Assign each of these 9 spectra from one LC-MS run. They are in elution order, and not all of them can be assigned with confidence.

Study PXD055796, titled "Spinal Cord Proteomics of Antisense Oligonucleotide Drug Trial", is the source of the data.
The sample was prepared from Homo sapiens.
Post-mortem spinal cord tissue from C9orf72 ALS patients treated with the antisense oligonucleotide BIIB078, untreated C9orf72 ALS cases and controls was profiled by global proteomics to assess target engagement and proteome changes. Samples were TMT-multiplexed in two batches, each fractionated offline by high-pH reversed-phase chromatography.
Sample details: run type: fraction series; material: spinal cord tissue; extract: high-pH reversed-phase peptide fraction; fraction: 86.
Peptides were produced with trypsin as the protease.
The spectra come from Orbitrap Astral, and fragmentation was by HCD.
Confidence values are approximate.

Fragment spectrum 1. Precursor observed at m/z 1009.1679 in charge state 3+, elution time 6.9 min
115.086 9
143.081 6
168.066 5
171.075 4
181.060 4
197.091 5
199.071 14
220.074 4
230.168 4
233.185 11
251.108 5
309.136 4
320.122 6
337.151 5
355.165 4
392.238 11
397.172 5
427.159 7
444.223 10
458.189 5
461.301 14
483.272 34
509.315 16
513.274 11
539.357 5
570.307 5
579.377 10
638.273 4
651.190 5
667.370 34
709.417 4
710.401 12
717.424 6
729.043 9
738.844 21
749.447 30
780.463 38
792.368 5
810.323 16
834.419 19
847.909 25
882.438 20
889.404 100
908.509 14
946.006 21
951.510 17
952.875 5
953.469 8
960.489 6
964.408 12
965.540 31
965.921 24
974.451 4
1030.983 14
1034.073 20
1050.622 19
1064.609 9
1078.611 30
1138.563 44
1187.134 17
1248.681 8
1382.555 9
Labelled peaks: P(ox)G-CO internal at 143.08, P(ox)G internal at 171.08, P(ox)GP(ox)P(ox) internal at 397.17, y5 at 513.27, y6 at 570.31, b4 at 667.37, y17-H2O++ at 738.84, b5 at 780.46, y10 at 882.44, y20++ at 889.40, b6 at 908.51, y11 at 953.47, b7 at 965.54, y22-NH3++ at 965.92, y22++ at 974.45, y23++ at 1030.98, a8 at 1050.62, b8 at 1078.61, y13 at 1138.56, b10 at 1248.68
Best hit: (tmtpro)-GFTGLQGLP(ox)GP(ox)P(ox)GPSGDQGASGPAGPSGPR, 0.20 / (tmtpro)-GFTGLQGLP(ox)GPP(ox)GP(ox)SGDQGASGPAGPSGPR, 0.20
The site of the modification is ambiguous.
Observed mass: 3024.482 Da

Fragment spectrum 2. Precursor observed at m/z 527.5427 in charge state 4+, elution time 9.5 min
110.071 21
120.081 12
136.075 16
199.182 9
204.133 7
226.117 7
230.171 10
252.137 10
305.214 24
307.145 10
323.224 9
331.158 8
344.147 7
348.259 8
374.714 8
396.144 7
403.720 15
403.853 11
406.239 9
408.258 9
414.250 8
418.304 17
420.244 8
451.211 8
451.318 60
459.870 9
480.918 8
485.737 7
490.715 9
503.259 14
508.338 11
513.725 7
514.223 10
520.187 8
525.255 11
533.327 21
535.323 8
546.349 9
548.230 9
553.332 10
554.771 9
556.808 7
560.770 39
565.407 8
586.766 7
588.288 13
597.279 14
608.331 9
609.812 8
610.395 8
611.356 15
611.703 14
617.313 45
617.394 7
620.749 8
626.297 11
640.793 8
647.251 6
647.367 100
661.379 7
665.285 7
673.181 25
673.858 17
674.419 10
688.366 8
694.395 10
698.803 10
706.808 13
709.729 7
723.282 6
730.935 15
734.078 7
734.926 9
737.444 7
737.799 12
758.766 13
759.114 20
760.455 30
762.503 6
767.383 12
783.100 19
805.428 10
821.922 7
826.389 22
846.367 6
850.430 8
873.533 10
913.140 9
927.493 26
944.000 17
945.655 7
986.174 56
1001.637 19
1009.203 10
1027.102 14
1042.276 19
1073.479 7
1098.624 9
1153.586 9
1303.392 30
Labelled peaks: immonium H at 110.07, tag ion at 305.21, y3++ at 374.71, b1 at 418.30, y1 at 451.32, y6++ at 503.26, b2 at 533.33, y7++ at 560.77, y2 at 611.36, y8++ at 617.31, b3 at 647.37, y9++ at 673.86, b4 at 760.46, y4 at 805.43, b5 at 873.53
Best hit: (tmtpro)-LDNILLDAEGHC(cam)K(tmtpro) picked at isotope +1, 0.99
Modified residues: a TMTpro tag on the N-terminus, carbamidomethylation on C12 and a TMTpro tag on K13
Intensity explained: 32%
Observed mass: 2106.142 Da (M+1 peak)

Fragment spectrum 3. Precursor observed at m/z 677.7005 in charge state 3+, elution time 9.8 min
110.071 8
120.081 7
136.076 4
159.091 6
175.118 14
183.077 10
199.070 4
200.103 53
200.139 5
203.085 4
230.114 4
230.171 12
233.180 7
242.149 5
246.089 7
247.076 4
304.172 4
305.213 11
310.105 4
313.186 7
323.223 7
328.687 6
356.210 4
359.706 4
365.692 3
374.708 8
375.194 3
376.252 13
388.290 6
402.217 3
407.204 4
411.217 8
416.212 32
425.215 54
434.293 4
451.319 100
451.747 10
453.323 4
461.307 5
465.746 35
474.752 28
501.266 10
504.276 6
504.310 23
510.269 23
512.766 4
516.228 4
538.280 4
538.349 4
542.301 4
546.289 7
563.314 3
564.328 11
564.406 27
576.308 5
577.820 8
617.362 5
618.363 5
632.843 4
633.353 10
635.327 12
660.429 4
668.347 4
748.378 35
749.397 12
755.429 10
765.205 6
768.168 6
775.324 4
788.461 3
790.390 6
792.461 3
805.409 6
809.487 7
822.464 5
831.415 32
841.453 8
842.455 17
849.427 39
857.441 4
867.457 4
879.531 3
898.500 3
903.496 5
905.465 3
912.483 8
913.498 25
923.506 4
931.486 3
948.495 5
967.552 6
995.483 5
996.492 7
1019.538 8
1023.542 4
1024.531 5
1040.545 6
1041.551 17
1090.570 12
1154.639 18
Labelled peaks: VAA internal at 242.15, tag ion at 305.21, b1 at 376.25, y1-NH3 at 434.29, y1 at 451.32, b2 at 504.31, y2 at 564.41, b3 at 633.35, b4 at 748.38, y4-NH3 at 792.46, y4 at 809.49, b5-H2O at 831.42, b5 at 849.43, y5-NH3 at 923.51, b6 at 948.50, b7 at 1019.54, b8 at 1090.57
Best hit: (tmtpro)-AQEDTVAAMMNIK(tmtpro) picked at isotope +1, 0.99
Modified residues: a TMTpro tag on the N-terminus and a TMTpro tag on K13
Intensity explained: 32%
Observed mass: 2030.080 Da (M+1 peak)

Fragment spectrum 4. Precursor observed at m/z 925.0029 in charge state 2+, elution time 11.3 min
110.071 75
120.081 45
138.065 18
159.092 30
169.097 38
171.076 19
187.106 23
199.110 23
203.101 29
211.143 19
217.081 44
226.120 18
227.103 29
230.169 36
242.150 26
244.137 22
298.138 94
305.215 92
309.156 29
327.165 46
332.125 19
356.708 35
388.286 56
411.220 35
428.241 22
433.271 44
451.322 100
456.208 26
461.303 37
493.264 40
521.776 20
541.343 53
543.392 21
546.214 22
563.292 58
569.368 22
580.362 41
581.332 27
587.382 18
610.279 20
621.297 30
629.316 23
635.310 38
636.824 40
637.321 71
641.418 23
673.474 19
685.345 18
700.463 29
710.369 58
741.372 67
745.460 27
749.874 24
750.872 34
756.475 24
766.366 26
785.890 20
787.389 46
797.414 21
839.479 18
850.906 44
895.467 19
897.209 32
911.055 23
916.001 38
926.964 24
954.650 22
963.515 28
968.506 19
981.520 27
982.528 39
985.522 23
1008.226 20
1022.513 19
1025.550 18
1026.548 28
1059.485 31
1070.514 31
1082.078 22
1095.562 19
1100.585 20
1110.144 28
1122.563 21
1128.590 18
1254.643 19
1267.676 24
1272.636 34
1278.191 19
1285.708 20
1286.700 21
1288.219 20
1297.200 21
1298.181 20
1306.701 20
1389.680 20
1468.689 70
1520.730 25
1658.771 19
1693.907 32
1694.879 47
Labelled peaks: immonium F at 120.08, immonium W at 159.09, tag ion at 305.22, y1 at 451.32, y2 at 580.36, b2 at 581.33, b3 at 710.37, p-NH3++ at 916.00, b6-H2O at 963.52, b6 at 981.52, b6 M+1 at 982.53, y6 at 1025.55, y6 M+1 at 1026.55, y8 at 1267.68
Best hit: (tmtpro)-FEELSAWTEK(tmtpro) picked at isotope +1, 0.60
Observed mass: 1847.991 Da (M+1 peak)

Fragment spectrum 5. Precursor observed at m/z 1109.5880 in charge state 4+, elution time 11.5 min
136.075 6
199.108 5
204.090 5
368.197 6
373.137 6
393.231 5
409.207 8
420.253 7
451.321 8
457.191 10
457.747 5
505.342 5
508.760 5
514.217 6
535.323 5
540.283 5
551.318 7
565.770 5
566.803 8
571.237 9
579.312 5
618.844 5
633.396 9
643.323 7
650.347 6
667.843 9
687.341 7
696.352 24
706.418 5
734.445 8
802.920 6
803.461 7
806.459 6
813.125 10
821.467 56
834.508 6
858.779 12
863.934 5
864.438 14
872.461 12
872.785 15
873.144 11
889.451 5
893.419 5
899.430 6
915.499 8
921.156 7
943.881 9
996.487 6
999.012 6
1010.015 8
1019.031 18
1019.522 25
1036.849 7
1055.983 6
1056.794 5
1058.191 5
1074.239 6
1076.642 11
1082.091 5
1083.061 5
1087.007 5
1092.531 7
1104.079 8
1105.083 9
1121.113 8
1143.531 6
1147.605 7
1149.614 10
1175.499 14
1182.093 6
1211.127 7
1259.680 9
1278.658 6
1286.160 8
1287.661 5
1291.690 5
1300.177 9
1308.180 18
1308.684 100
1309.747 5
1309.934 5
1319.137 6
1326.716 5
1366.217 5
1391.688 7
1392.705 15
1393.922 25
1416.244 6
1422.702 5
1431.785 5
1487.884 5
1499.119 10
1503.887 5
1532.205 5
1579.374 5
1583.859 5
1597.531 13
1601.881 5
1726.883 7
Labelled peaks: EEGG internal at 373.14, PPVD internal at 409.21, y1 at 451.32, PTEE internal at 457.19, PTEEG internal at 514.22, PTEEGG internal at 571.24, PPVDGL internal at 579.31, b3 at 633.40, b4 at 734.45, b5-H2O at 803.46, b5 at 821.47, y5 at 834.51, y14++ at 863.93, y14++ M+1 at 864.44, y23+++ at 872.46, y17-H2O++ at 1010.02, y17++ at 1019.03, y19++ at 1104.08, y21++ at 1211.13, y22++ at 1259.68, y23++ at 1308.18, y23++ M+1 at 1308.68, b11 at 1391.69, y14 at 1726.88
Best hit: (tmtpro)-SIQTSPTEEGGVLTLPPVDGLPGRPPC(cam)PPGAESGPQTK(tmtpro) picked at isotope +3, 0.90
Modified residues: a TMTpro tag on the N-terminus, carbamidomethylation on C27 and a TMTpro tag on K38
Intensity explained: 38%
Observed mass: 4434.323 Da (M+3 peak)

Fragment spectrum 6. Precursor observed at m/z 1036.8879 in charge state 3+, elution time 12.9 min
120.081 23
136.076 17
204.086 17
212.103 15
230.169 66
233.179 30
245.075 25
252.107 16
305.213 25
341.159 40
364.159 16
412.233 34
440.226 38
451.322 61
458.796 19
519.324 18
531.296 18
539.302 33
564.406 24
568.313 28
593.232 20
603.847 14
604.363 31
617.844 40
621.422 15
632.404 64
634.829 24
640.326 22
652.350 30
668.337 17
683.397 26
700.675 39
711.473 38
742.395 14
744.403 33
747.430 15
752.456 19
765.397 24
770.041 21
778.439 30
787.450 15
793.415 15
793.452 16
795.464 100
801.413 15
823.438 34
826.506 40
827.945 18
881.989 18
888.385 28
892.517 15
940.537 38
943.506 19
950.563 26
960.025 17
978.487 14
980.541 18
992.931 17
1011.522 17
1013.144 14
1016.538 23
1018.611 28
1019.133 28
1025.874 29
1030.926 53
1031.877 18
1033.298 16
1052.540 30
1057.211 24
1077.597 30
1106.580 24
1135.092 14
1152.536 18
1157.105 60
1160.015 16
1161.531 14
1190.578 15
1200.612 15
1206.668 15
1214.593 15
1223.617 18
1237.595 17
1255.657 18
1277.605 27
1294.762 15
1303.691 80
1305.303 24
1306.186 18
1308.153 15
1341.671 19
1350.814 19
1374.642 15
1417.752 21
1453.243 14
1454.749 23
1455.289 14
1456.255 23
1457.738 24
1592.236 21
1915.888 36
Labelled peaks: immonium F at 120.08, immonium Y at 136.08, PWG internal at 341.16, y1 at 451.32, b6++ at 539.30, y2 at 564.41, PEHND internal at 593.23, y8++ at 652.35, y3 at 711.47, y11++ at 823.44, y4 at 826.51, y5 at 940.54, y14-NH3++ at 978.49, b6 at 1077.60, y17++ at 1157.11, y7 at 1206.67, y8 at 1303.69, y9 at 1417.75
Best hit: (tmtpro)-GRLYPWGVVEVENPEHNDFLK(tmtpro) picked at isotope +2, 0.95
Modified residues: a TMTpro tag on the N-terminus and a TMTpro tag on K21
Intensity explained: 24%
Observed mass: 3107.642 Da (M+2 peak)

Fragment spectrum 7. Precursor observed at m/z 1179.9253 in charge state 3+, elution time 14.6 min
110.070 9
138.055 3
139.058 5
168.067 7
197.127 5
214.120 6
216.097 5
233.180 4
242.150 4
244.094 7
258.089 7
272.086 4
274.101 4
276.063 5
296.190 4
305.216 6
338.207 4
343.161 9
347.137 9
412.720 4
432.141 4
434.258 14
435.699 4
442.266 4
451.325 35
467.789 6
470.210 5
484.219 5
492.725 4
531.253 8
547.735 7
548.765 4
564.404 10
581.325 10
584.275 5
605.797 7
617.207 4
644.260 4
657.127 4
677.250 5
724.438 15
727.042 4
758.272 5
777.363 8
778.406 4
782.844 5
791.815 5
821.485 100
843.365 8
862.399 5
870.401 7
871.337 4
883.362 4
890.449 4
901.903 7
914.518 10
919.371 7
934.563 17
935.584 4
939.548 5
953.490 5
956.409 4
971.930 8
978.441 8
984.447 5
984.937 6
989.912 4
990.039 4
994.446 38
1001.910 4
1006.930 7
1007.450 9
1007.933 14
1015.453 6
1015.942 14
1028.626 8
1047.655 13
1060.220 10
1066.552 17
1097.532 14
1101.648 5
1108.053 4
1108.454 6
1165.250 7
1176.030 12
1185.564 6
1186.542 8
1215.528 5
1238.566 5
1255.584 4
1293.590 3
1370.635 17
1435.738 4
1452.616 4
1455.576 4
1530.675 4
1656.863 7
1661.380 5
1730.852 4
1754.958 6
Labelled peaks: tag ion at 305.22, MSQ internal at 347.14, b1 at 434.26, SQIL internal at 442.27, y1 at 451.33, y5++ at 467.79, y2 at 564.40, b2 at 581.33, y3 at 724.44, y4 at 821.49, b4 at 870.40, y5 at 934.56, b5 at 984.45, b14-NH3++ at 1006.93, b14++ at 1015.45, y6 at 1047.66, b6 at 1097.53, b8-NH3 at 1238.57, b8 at 1255.58, b9 at 1370.64, b10 at 1530.68
Best hit: (tmtpro)-EFC(cam)ENLSADC(cam)REN(deam)VIMSQILPC(cam)IK(tmtpro) picked at isotope +2, 0.85
Modified residues: a TMTpro tag on the N-terminus, carbamidomethylation on C3, carbamidomethylation on C10, deamidation on N13, carbamidomethylation on C22 and a TMTpro tag on K24
Intensity explained: 38%
Observed mass: 3536.754 Da (M+2 peak)

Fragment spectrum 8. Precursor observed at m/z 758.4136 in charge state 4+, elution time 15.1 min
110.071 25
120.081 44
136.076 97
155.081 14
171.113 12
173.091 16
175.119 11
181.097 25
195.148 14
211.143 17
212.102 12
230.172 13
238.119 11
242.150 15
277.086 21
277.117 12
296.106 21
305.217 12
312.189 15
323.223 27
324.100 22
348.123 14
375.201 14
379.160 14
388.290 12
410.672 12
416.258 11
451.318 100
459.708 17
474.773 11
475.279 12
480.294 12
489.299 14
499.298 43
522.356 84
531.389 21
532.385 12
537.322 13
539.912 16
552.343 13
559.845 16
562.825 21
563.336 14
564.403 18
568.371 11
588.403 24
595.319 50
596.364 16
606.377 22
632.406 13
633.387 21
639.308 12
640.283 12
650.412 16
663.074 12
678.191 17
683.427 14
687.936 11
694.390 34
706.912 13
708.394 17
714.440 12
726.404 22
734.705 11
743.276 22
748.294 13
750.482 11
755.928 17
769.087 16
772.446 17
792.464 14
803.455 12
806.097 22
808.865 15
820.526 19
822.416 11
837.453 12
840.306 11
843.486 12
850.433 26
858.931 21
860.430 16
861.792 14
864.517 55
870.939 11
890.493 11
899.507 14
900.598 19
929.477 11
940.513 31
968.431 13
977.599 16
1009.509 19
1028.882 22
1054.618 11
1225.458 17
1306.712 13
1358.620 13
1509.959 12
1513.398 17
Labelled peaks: immonium F at 120.08, y1 at 175.12, y5 at 499.30, b3 at 588.40, y7 at 683.43, b5 at 864.52, y10 at 940.51, b6 at 977.60, b9-H2O at 1306.71
Best hit: (tmtpro)-AIVFEIM(ox)EAGEPTGPILGAEALPGGLR picked at isotope +2, 0.70 / (tmtpro)-AIVFEIMEAGEP(ox)TGPILGAEALPGGLR picked at isotope +2, 0.05 / (tmtpro)-AIVFEIMEAGEPTGP(ox)ILGAEALPGGLR picked at isotope +2, 0.05
The site of the modification is ambiguous.
Observed mass: 3029.625 Da (M+2 peak)

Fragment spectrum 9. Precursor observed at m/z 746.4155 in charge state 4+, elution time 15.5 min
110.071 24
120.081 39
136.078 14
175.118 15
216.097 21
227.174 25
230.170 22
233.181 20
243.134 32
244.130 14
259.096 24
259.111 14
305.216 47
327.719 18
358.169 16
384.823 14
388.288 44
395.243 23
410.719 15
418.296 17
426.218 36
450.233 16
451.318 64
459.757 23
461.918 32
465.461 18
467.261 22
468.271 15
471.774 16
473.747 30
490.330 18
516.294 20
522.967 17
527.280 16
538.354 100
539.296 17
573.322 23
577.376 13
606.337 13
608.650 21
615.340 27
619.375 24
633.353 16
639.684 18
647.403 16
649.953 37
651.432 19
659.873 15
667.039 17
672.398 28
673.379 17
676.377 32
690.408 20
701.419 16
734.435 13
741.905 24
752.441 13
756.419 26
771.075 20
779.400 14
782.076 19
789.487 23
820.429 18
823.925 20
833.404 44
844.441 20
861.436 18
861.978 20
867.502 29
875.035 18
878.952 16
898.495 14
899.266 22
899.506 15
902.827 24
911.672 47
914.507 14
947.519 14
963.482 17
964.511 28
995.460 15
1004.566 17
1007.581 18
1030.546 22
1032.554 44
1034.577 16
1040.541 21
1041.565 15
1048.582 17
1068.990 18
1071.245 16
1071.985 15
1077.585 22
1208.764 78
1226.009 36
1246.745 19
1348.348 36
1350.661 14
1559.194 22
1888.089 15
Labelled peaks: b1 at 418.30, y1 at 451.32, y2 at 538.35, y3 at 651.43, b3 at 676.38, y14++ at 861.98, y5 at 867.50, b6 at 1032.55
Best hit: (tmtpro)-IEELENLLQQGGSGVIETDLSK(tmtpro) picked at isotope +2, 0.90
Modified residues: a TMTpro tag on the N-terminus and a TMTpro tag on K22
Intensity explained: 14%
Observed mass: 2981.633 Da (M+2 peak)